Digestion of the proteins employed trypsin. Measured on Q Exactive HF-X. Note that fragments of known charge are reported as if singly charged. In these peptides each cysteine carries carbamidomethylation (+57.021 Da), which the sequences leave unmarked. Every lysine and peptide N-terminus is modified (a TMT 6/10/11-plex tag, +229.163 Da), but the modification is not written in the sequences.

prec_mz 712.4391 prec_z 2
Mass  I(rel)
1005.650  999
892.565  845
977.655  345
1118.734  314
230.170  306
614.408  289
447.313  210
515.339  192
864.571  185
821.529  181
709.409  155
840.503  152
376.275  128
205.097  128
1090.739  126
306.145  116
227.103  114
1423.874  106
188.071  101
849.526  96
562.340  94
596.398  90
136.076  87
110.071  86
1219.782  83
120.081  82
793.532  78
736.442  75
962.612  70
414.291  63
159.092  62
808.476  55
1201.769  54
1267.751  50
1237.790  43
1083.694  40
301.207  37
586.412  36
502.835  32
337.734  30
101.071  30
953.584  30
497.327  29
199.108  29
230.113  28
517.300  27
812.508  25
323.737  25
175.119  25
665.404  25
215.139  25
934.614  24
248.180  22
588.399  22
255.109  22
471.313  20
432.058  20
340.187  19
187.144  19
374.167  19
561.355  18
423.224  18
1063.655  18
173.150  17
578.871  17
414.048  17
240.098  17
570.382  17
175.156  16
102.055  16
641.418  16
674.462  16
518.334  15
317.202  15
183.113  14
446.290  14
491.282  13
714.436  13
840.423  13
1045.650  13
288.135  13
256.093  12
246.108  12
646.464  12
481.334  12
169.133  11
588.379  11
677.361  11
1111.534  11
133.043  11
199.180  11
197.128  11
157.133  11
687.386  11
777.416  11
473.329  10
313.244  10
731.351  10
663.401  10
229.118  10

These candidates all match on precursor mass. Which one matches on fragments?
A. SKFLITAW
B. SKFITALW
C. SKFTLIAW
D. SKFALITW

D fits best. Totals of matched b and y ions: 6 for A, 7 for B, 6 for C and 9 for D.

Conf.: firm
Labelled peaks: 1005.650 b5 | 892.565 b4 | 977.655 a5 | 1118.734 b6 | 230.170 whole tag | 864.571 a4 | 821.529 b3 | 205.097 y1 | 1090.739 a6 | 306.145 y2 | 1423.874 precursor | 1219.782 b7 | 120.081 imm. F | 793.532 a3 | 159.092 imm. W | 1201.769 b7-18 | 215.139 int IT | 187.144 int IT-28 | 674.462 b2 | 317.202 b1 | 288.135 y2-18 | 646.464 a2 | 197.128 int IT-18